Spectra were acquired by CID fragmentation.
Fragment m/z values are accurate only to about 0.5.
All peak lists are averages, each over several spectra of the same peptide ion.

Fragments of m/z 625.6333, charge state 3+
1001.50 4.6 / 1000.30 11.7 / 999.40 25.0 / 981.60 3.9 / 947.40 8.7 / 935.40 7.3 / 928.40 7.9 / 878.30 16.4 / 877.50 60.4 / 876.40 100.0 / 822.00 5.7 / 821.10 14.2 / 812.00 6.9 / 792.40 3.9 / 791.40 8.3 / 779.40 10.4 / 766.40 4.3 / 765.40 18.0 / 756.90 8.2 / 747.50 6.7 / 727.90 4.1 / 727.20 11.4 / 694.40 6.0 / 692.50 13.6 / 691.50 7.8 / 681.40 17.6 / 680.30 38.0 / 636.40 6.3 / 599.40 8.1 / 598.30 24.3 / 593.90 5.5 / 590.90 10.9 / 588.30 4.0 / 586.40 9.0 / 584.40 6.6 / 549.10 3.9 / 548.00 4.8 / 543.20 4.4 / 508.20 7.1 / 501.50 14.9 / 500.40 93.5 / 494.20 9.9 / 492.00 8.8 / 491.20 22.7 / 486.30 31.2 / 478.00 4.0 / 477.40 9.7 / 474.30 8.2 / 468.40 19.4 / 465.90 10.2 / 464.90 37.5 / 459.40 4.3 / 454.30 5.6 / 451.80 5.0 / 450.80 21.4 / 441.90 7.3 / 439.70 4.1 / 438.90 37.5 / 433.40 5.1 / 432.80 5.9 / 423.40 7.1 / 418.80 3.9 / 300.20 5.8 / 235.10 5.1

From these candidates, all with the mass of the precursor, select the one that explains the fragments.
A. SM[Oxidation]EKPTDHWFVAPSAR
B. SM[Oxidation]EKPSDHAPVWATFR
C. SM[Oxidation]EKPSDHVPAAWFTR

It's B: SM[Oxidation]EKPSDHAPVWATFR. Series b and y, matched ions: 7 for A, 22 for B and 14 for C.

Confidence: firm
Fragment annotation:
y4	494.20
y5	680.30
y6	779.40
y7	876.40
y7^2+	438.90
y8	947.40
y8^2+	474.30
y12^2+	692.50
y14^2+	821.10
b2	235.10
b7	791.40
b8	928.40
b8^2+	464.90
b9	999.40
b9^2+	500.40
b11^2+	598.30
b12^2+	691.50
b13^2+	727.20
b9-18^2+	491.20
y5 isotope	681.40
b7 isotope	792.40
y7 isotope	877.50
b9 isotope	1000.30